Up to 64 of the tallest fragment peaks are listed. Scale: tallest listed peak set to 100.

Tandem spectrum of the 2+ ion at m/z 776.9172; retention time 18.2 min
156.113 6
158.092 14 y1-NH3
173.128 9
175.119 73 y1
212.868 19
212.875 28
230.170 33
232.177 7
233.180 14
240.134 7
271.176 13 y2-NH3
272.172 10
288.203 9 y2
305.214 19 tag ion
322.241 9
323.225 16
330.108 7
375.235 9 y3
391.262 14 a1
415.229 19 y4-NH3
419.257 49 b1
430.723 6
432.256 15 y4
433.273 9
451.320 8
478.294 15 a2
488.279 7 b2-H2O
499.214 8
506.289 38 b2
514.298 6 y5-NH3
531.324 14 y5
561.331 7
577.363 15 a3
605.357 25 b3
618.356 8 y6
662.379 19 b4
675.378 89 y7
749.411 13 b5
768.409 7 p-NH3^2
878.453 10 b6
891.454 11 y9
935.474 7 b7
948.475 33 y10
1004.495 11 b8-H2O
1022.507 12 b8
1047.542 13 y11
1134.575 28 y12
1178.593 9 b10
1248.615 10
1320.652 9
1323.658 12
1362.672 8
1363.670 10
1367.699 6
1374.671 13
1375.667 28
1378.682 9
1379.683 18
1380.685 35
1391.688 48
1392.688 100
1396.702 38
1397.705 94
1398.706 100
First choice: (tmtpro)-NSVGSEGSVGSIR - 99%
Modifications: a TMTpro tag on the N-terminus
Formula: C57[13C]7H110N18[15N]2O24
Calculated monoisotopic mass: 1551.8177 Da
Taxon: Rattus norvegicus
Observed mass: 1551.820 Da
Residues whose order the peaks leave open: none

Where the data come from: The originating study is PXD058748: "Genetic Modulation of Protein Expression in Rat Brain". The sample comes from Rattus norvegicus. Sample details: material: whole brain. Enzyme used for proteolysis: trypsin. MS2 spectra: HCD, acquired on Orbitrap Fusion.